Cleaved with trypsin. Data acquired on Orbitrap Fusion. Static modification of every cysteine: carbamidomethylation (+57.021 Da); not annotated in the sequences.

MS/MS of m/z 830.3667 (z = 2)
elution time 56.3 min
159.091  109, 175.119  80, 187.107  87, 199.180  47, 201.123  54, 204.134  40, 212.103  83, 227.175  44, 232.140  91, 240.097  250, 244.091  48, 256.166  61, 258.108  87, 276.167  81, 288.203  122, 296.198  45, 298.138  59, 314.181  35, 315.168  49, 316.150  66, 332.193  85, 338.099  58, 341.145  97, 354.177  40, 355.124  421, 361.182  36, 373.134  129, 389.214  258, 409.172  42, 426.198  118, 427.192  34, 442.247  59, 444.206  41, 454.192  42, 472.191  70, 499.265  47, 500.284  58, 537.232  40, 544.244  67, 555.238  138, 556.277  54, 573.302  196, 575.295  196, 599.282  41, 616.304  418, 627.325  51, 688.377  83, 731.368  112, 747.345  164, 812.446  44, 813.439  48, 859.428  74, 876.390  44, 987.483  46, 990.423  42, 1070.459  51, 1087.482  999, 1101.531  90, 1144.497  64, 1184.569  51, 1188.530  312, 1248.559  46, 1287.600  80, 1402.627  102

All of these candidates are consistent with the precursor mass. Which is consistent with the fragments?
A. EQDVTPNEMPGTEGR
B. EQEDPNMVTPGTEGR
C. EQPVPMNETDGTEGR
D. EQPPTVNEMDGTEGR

Selected: A, EQDVTPNEMPGTEGR. Matches among the b and y ions: 14 for A, 6 for B, 6 for C and 5 for D.

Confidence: 0.99
Fragment matches:
| m/z | ion |
|---|---|
| 1087.48 | y10 |
| 355.12 | b3-H2O |
| 616.30 | y6 |
| 1188.53 | y11 |
| 240.10 | b2-H2O |
| 747.35 | y7 |
| 555.24 | b5-H2O |
| 373.13 | b3 |
| 1402.63 | y13 |
| 341.15 | int PNE |
| 232.14 | y2 |
| 258.11 | b2 |
| 212.10 | int PN |
| 175.12 | y1 |
| 1287.60 | y12 |
| 544.24 | y10++ |
| 316.15 | int DVT |
| 298.14 | int DVT-H2O |
| 201.12 | int VT |
| 1070.46 | y10-NH3 |
| 244.09 | int QD |
| 876.39 | y8 |
| 990.42 | y9 |
| 454.19 | b4-H2O |
| 444.21 | int QDVT |
| 599.28 | y6-NH3 |
| 361.18 | y3 |
Probably co-isolated: LLSVM(ox)NQQGTPAETR (2+, m/z 830.92): b2 227.18, y2 276.17, y5 573.30, y7 731.37, y8 859.43, y9 987.48, y10 1101.53, y11 1248.56